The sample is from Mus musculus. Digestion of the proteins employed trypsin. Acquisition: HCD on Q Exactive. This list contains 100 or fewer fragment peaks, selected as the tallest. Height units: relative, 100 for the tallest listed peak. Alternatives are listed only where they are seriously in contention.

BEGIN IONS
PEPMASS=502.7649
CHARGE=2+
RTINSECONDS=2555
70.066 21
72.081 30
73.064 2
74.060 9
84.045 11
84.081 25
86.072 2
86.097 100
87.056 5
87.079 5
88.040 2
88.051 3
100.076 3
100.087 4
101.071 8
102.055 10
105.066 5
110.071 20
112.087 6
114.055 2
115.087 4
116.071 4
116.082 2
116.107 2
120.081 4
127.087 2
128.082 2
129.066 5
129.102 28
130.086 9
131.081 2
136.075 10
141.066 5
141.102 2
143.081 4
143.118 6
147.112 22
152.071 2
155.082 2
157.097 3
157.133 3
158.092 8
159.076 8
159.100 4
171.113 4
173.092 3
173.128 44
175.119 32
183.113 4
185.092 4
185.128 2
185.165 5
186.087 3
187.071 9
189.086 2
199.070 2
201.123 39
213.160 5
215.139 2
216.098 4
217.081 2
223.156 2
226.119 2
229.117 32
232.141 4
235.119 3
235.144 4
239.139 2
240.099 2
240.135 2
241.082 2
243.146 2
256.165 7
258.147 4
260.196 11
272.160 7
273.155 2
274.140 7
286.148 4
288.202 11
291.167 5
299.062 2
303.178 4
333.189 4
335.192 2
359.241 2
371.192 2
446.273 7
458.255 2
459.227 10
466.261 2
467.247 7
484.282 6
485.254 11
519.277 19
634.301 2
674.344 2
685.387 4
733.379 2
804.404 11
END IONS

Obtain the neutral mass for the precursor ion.
By the relation M = (m/z − 1.00728) × 2, M is 1003.515 Da.

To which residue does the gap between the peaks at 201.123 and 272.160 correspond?
The spacing of 71.037 matches alanine (A), whose residue mass is 71.037.

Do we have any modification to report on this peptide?
None.

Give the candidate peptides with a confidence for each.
{"SIAVDPSTSK": "99%"}

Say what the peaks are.
mz,ion
70.066,immonium P
72.081,immonium V
74.060,immonium T
84.081,immonium K-NH3
86.097,immonium L/I
88.040,immonium D
129.102,y1-H2O
130.086,y1-NH3
147.112,y1
173.128,a2
183.113,b2-H2O
201.123,b2
272.160,b3
335.192,y3
519.277,y5
634.301,y6
733.379,y7
804.404,y8

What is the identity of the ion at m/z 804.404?
The annotation at m/z 804.404 is y8, which stands for the last 8 residues (AVDPSTSK), charge 1+.